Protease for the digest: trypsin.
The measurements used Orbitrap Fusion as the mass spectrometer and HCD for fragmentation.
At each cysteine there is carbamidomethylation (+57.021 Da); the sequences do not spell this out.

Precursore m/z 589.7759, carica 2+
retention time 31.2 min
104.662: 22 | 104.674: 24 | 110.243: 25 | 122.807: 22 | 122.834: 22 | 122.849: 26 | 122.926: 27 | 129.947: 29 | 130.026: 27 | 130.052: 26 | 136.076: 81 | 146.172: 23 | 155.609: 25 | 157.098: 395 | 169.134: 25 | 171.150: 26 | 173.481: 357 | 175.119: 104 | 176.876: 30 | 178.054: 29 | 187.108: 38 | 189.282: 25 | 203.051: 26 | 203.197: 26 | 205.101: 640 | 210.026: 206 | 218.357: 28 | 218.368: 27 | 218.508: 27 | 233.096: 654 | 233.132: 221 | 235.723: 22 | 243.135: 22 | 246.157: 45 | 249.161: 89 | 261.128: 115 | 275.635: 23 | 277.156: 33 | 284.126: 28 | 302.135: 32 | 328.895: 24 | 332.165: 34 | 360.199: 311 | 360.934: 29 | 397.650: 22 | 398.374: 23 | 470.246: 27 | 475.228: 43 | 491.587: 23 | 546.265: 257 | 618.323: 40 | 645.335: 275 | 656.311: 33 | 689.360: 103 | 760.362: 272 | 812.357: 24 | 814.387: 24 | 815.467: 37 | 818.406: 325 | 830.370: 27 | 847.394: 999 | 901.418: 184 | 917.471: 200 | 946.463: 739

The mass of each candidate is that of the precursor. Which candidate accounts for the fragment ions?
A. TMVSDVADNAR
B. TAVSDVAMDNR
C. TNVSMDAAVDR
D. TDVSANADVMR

A.

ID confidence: 0.99
Peak labels: 175.119 is y1; 246.157 is y2; 360.199 is y3; 475.228 is y4; 546.265 is y5; 645.335 is y6; 760.362 is y7; 847.394 is y8; 946.463 is y9; 233.096 is b2; 332.165 is b3; 830.370 is y8-NH3; 205.101 is a2; 187.108 is int. VS; 284.126 is int. VSD-H2O; 302.135 is int. VSD
Probable co-eluting peptide: M[Oxidation]LVEASGEVAR [z=2] - 261.128 is b2; 618.323 is y6; 689.360 is y7; 818.406 is y8; 917.471 is y9